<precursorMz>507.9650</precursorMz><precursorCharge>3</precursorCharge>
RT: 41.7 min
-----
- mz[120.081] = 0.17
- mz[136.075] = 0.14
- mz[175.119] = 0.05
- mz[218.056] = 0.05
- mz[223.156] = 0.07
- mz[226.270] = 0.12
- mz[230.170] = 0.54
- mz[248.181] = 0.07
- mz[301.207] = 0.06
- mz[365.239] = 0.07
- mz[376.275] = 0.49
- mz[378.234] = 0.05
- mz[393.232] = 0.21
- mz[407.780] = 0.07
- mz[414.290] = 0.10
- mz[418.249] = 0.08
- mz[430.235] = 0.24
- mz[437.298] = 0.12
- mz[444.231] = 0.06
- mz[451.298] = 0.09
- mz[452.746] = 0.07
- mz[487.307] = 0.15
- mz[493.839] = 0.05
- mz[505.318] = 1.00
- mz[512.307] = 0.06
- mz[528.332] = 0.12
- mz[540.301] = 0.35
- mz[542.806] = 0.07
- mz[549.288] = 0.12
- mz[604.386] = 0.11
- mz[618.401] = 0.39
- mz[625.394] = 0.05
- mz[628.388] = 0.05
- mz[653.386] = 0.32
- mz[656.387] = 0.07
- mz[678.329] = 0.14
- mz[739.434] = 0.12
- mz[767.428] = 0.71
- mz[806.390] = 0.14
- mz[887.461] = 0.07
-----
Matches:
* [TMT6plex]-YFLNHIEK[TMT6plex] | 99%
Modifications: a TMT 6/10/11-plex tag on the N-terminus and a TMT 6/10/11-plex tag on K8; Theoretical neutral mass: 1520.8757 Da; Precursor mass error: -1.7 ppm; Bonds covered: 7 of 7; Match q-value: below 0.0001; Source protein: WW domain-containing transcription regulator protein 1 (WWTR1, Q9GZV5); Residues: 141-148; Neutral mass: 1520.873 Da; Order not fixed by the main ion series: none
Fragment assignments: 505.318 y2, 767.428 b4, 230.170 intact tag, 376.275 y1, 618.401 y3, 540.301 b2, 653.386 b3, 393.232 b1, 120.081 F immonium, 487.307 y2-H2O, 136.075 Y immonium, 739.434 a4, 452.746 b5++, 887.461 b5-NH3, 365.239 a1, 512.307 a2, 444.231 b5-NH3++, 625.394 a3, 378.234 y4++

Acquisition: The specimen is from Homo sapiens. Conditions of this sample: strain: SaOS-2; material: osteosarcoma cells; tmt mix: MST4 overexpression and empty vector control, three replicates each. Digested with trypsin. Fragmentation was carried out by HCD, with Orbitrap Fusion as the instrument.